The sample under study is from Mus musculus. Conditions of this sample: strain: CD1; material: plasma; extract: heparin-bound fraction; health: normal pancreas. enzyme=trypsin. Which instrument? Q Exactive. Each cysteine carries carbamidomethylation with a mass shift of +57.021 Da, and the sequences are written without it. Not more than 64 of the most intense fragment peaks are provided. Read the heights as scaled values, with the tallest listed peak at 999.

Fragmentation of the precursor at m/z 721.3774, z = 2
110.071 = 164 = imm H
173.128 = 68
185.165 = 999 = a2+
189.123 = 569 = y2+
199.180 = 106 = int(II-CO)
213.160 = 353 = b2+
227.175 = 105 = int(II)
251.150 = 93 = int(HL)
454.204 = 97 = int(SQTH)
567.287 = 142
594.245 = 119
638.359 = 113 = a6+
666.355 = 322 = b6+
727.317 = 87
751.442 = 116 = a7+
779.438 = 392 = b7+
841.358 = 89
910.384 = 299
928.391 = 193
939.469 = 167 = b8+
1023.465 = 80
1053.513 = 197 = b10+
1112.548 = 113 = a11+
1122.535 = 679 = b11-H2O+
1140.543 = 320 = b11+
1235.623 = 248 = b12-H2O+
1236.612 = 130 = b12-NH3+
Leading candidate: LVSQTHLCGGSIIG
How sure: secure, 99%
Formula: C61H104N18O20S | Mass error: +0.5 ppm | Explained intensity: 83% | Backbone bonds with an ion: 7 of 13 | Protein match: Plasma kallikrein (Klkb1, P26262) | Cleavage: one end was not made by the enzyme | Residues whose order the peaks leave open: L1-V2, S3-H6, I13-G14